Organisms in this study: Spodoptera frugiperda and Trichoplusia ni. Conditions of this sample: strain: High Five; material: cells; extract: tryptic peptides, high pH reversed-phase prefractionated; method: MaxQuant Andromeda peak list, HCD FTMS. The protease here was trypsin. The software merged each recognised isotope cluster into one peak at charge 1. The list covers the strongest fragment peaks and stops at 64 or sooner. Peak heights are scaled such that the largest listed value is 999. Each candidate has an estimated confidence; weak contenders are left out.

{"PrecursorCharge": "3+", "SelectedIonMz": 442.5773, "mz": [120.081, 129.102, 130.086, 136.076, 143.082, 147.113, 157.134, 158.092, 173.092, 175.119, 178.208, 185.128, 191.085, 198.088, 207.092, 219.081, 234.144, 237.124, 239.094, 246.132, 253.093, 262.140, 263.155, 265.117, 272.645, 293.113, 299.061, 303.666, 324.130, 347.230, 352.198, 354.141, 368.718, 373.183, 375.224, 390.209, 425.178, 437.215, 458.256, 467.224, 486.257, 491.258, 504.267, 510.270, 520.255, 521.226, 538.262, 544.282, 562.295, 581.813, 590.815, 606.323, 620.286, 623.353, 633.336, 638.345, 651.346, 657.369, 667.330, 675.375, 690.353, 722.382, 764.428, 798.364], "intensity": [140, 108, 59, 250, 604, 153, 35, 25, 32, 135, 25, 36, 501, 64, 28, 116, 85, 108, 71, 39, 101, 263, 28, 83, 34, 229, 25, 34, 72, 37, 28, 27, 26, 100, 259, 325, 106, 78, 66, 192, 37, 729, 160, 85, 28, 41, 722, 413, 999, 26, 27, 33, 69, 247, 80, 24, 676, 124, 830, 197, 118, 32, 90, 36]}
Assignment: LTHDALLATQSR
P(correct): 99%
Modifications: none
Formula: C56H96N18O19
Explained intensity: 56%
Bond coverage: 8 of 11
Precursor neutral mass: 1324.710 Da
Stretches of unproven order: L1-H3, Q10-S11
Ions assigned:
562.295 y_5
491.258 y_4
538.262 b_5
651.346 b_6
544.282 y_5-H2O
390.209 y_3
623.353 a_6
675.375 y_6
467.224 b_4
175.119 y_1
657.369 y_6-H2O
237.124 y_4-H2O²⁺
425.178 int. THDA
253.093 int. HD
373.183 y_3-NH3
764.428 b_7
510.270 a_5
633.336 b_6-H2O
437.215 int. HDAL
324.130 int. HDA
246.132 y_4²⁺
185.128 int. AL
157.134 int. AL-CO
272.645 y_5-H2O²⁺
173.092 int. AT
520.255 b_5-H2O
352.198 b_3
354.141 int. THD
158.092 y_1-NH3